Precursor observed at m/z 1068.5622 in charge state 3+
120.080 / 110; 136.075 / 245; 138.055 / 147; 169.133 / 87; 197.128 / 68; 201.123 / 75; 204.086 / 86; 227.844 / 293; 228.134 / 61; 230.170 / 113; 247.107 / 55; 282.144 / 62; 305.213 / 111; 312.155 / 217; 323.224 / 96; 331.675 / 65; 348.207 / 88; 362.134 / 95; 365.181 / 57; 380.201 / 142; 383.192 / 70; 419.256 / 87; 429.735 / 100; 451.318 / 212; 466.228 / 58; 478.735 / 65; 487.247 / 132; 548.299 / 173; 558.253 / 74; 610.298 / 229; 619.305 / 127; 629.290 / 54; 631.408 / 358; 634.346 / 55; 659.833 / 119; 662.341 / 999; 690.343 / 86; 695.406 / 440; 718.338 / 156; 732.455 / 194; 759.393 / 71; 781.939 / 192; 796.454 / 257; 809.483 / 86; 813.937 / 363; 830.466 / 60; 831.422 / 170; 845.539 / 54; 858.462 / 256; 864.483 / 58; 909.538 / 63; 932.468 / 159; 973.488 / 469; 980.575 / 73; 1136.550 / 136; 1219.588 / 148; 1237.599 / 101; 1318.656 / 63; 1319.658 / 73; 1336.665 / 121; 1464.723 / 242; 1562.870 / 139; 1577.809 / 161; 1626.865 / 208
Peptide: [TMTpro]-NENPVDYTVQIPPSTTYAITPM[Oxidation]K[TMTpro], probability 0.99
Elemental formula: C131[13C]14H229N29[15N]4O45S
Theoretical neutral mass: 3202.6717 Da
Mass error: -2.2 ppm
Share of listed intensity explained: 70%
Source protein: Interleukin enhancer-binding factor 3 (ILF3, Q12906)
Observed mass: 3202.665 Da
Residues the ladder does not order: P12-Y17, P21-M22
Marked peaks: 136.08 [imm(Y)], 169.13 [internal-PV-CO], 197.13 [internal-PV], 201.12 [internal-TV], 228.13 [internal-VQ], 282.14 [internal-PPS], 305.21 [tag ion], 312.16 [internal-PVD], 348.21 [y3^2], 383.19 [internal-PPST], 419.26 [b1], 451.32 [y1], 548.30 [b2], 631.41 [y3-CH4SO], 634.35 [a3], 662.34 [b3], 695.41 [y3], 732.46 [y4-CH4SO], 759.39 [b4], 781.94 [y12-CH4SO^2], 796.45 [y4], 813.94 [y12^2], 830.47 [a5], 845.54 [y5-CH4SO], 858.46 [b5], 909.54 [y5], 973.49 [b6], 980.58 [y6], 1136.55 [b7], 1219.59 [b8-H2O], 1237.60 [b8], 1318.66 [b9-H2O], 1319.66 [b9-H2O iso1], 1336.67 [b9], 1464.72 [b10], 1562.87 [y12-CH4SO], 1577.81 [b11], 1626.87 [y12]

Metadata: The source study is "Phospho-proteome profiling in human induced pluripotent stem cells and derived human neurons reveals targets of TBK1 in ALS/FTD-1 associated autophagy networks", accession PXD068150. This one is from Homo sapiens. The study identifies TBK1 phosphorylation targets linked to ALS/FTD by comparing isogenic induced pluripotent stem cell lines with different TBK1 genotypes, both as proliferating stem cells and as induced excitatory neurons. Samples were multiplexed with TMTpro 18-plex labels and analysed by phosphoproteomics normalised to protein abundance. Experimental condition: method: TMTpro 18-plex, Orbitrap HCD MS2. Enzyme: trypsin. Fragmentation mode: HCD.